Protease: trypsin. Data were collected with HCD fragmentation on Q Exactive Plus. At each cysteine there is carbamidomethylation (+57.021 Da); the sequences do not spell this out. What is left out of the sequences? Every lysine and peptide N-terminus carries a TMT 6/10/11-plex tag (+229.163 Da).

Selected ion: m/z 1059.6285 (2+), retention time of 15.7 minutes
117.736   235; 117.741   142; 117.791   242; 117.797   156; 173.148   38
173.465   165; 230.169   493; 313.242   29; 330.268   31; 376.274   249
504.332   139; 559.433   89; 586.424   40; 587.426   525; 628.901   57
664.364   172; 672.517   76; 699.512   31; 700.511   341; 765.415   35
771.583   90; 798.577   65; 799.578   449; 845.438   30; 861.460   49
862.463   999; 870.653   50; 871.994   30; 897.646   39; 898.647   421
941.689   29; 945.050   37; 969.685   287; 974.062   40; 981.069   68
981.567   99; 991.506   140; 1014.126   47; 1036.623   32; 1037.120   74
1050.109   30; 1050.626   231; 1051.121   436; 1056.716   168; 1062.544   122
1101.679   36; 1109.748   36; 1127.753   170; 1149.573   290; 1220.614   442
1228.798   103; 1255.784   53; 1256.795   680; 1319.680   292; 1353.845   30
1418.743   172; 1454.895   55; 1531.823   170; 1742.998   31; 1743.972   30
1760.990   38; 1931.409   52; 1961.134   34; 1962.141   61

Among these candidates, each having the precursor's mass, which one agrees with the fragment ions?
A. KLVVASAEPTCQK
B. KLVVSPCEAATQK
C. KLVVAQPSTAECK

A
A count of matched b and y ions gives 25 for A, 12 for B and 13 for C.

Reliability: near certain
Explained peaks:
| m/z | ion |
|---|---|
| 376.27 | y(1) |
| 504.33 | y(2) |
| 664.36 | y(3) |
| 765.42 | y(4) |
| 862.46 | y(5) |
| 991.51 | y(6) |
| 1062.54 | y(7) |
| 1149.57 | y(8) |
| 1220.61 | y(9) |
| 1319.68 | y(10) |
| 1418.74 | y(11) |
| 1531.82 | y(12) |
| 587.43 | b(1) |
| 700.51 | b(2) |
| 799.58 | b(3) |
| 898.65 | b(4) |
| 969.69 | b(5) |
| 1056.72 | b(6) |
| 1127.75 | b(7) |
| 1256.80 | b(8) |
| 628.90 | b(8)^2 |
| 1353.85 | b(9) |
| 1454.90 | b(10) |
| 1743.00 | b(12) |
| 871.99 | b(12)^2 |
| 845.44 | y(5)-NH3 |
| 1109.75 | b(7)-H2O |
| 559.43 | a(1) |
| 672.52 | a(2) |
| 771.58 | a(3) |
| 870.65 | a(4) |
| 941.69 | a(5) |
| 1228.80 | a(8) |
| 1050.63 | parent-H2O^2 |
| 1051.12 | parent-NH3^2 |
| 230.17 | whole tag |